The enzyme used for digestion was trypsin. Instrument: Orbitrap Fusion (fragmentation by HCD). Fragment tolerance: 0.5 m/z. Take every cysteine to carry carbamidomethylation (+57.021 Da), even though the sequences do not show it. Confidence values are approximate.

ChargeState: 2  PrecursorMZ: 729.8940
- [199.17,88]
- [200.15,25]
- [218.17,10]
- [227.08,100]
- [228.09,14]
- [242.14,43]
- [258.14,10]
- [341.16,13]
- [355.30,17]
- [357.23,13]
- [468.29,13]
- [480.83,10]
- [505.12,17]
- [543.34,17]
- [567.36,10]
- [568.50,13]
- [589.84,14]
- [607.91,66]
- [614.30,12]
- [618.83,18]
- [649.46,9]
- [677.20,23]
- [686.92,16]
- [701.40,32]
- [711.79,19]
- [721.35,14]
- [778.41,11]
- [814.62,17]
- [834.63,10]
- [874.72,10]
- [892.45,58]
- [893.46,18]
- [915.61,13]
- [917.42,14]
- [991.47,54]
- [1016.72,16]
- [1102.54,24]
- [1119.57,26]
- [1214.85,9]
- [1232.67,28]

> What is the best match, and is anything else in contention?
LLIQVNTGDETQK
How sure: 0.99

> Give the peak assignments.
mz,ion
199.17,a2
227.08,b2
258.14,y2-17
468.29,b4
505.12,y4
567.36,b5
607.91,y11-18(2+)
677.20,y6
778.41,y7
892.45,y8
893.46,y8 M+1
991.47,y9
1102.54,y10-17
1119.57,y10
1232.67,y11

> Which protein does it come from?
Pyridoxal phosphate homeostasis protein (KEC54_09070, A0AAX3WN76), residues 147 to 159; it is shared, with other genes numbering 2.